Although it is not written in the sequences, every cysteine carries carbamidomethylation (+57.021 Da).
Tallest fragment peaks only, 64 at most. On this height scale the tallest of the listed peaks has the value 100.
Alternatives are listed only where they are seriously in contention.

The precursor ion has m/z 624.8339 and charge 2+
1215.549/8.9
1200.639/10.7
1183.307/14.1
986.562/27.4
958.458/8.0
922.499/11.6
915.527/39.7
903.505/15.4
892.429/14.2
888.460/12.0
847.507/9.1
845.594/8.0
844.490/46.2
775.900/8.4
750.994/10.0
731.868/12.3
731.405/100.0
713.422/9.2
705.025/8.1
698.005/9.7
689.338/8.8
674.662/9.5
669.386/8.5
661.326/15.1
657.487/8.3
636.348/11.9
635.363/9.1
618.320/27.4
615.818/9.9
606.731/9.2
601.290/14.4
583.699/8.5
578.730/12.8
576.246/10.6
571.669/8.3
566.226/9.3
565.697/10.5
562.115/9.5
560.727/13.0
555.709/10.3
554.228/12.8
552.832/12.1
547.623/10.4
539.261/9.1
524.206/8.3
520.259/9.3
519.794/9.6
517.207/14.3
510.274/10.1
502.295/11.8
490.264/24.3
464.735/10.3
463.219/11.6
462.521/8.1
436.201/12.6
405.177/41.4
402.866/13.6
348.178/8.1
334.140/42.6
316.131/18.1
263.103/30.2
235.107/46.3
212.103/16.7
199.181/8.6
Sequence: DFAALIQDVTR
Confidence: confident, 99%
Chemical formula: C55H89N15O18
Theoretical neutral mass: 1247.6510 Da
Precursor error: +1.8 ppm
Bonds covered: 6 of 10
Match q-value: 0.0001
Precursor neutral mass: 1247.653 Da
Residues whose order the peaks leave open: D1-F2, D8-R11
Identified fragments:
490.264,y4+
618.320,y5+
731.405,y6+
844.490,y7+
915.527,y8+
986.562,y9+
263.103,b2+
334.140,b3+
405.177,b4+
601.290,y5-NH3+
316.131,b3-H2O+
235.107,a2+

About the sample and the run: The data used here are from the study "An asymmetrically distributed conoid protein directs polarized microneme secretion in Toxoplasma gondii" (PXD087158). The sample derives from Toxoplasma gondii ME49. The sample: extract: streptavidin enrichment of biotinylated proteins, in-gel tryptic digest. Digestion enzyme: trypsin.